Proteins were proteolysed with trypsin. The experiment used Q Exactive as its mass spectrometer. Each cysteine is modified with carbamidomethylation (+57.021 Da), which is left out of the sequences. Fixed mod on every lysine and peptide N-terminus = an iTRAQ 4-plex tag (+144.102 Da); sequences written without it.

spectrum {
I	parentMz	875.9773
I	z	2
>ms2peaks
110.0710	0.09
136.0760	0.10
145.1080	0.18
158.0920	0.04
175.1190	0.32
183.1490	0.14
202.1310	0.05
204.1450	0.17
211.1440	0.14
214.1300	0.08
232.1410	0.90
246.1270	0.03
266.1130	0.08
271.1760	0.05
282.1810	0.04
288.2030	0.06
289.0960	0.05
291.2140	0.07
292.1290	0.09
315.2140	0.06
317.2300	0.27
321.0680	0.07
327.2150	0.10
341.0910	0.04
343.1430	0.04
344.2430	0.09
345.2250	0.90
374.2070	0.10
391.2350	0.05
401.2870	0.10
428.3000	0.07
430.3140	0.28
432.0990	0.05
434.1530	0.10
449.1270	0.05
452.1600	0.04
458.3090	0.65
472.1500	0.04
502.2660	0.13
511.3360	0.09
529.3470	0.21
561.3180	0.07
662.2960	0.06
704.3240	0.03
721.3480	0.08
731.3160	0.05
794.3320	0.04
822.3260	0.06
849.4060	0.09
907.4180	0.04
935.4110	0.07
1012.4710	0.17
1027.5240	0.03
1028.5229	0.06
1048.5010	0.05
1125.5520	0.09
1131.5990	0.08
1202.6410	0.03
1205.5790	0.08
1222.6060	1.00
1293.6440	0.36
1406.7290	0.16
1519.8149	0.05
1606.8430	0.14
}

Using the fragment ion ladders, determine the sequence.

Precursor m/z 875.9773, charge 2+, neutral mass 1749.940 Da.

y series read C-terminus first; origin at water plus a proton (19.018):
y1 175.1190: +156.1012 = R
y2 288.2030: +113.0840 = L/I
y3 401.2870: +113.0840 = L/I
y4 561.3180: +160.0310 = C(+57.02)
y5 721.3480: +160.0300 = C(+57.02)
y6 849.4060: +128.0580 = Q
y7 1012.4710: +163.0650 = Y
y8 1125.5520: +113.0810 = L/I
y9 1222.6060: +97.0540 = P
y10 1293.6440: +71.0380 = A
y11 1406.7290: +113.0850 = L/I
y12 1519.8149: +113.0859 = L/I
The whole peptide (MH+) lies 231.13 above the last y ion, matching S with the terminal +144.10

b series (read from the N-terminus; start 1.007, a proton):
b1 232.1410: +231.1337 = S with the terminal +144.10
b2 345.2250: +113.0840 = L/I
b3 458.3090: +113.0840 = L/I
b4 529.3470: +71.0380 = A

The peptide matched here is SILAPLYQCCIIR; its mass is calculated as 1749.939 Da. These steps cannot tell L from I.

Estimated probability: 0.99
Peak labels:
- 136.08: imm(Y)
- 145.11: intact tag
- 158.09: y1-NH3
- 175.12: y1
- 183.15: PL-CO internal
- 204.15: a1
- 211.14: PL internal
- 232.14: b1
- 271.18: y2-NH3
- 282.18: LAP internal
- 288.20: y2
- 289.10: QC internal
- 292.13: YQ internal
- 317.23: a2
- 321.07: CC internal
- 327.22: b2-H2O
- 345.23: b2
- 374.21: PLY internal
- 401.29: y3
- 430.31: a3
- 434.15: CCI internal
- 449.13: QCC internal
- 452.16: YQC internal
- 458.31: b3
- 502.27: PLYQ internal
- 511.34: b4-H2O
- 529.35: b4
- 561.32: y4
- 662.30: PLYQC internal
- 704.32: y5-NH3
- 721.35: y5
- 822.33: PLYQCC internal
- 849.41: y6
- 1012.47: y7
- 1125.55: y8
- 1205.58: y9-NH3
- 1222.61: y9
- 1293.64: y10
- 1406.73: y11
- 1519.81: y12